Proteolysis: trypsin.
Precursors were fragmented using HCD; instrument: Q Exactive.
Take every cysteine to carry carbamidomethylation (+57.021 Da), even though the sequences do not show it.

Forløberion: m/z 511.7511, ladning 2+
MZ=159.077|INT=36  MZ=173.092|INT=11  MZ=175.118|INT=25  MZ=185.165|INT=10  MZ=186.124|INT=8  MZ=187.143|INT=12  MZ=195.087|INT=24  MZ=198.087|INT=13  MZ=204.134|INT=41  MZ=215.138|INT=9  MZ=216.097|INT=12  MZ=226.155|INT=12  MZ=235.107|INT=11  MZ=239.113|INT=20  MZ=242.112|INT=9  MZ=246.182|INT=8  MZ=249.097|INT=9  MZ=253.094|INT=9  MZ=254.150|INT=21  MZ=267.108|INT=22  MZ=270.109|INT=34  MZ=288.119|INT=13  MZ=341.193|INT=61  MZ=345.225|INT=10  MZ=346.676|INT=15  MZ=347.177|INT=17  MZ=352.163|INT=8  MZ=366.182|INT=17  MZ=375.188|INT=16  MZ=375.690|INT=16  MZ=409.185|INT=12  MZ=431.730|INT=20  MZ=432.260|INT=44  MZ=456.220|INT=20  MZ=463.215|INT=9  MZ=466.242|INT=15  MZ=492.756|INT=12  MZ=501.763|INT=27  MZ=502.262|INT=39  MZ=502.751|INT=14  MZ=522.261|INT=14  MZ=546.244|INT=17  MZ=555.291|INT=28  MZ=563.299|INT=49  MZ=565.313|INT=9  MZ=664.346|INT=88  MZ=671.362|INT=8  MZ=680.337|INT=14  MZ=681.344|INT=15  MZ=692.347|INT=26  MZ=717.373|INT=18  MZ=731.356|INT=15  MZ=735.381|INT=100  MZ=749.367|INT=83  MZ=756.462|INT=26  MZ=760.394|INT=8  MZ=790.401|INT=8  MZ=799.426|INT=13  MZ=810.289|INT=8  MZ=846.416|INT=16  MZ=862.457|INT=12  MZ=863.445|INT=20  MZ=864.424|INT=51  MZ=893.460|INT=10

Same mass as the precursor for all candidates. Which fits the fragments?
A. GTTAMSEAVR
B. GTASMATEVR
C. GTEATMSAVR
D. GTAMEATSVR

Selected: C, GTEATMSAVR. Matched b and y ions per candidate: 6 for A, 3 for B, 9 for C and 3 for D.

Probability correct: 99%
Interpreted peaks:
| m/z | ion |
|---|---|
| 735.381 | y7 |
| 664.346 | y6 |
| 864.424 | y8 |
| 563.299 | y5 |
| 432.260 | y4 |
| 159.077 | b2 |
| 270.109 | b3-H2O |
| 175.118 | y1 |
| 717.373 | y7-H2O |
| 846.416 | y8-H2O |
| 502.751 | parent-H2O 2+ |
| 288.119 | b3 |
| 345.225 | y3 |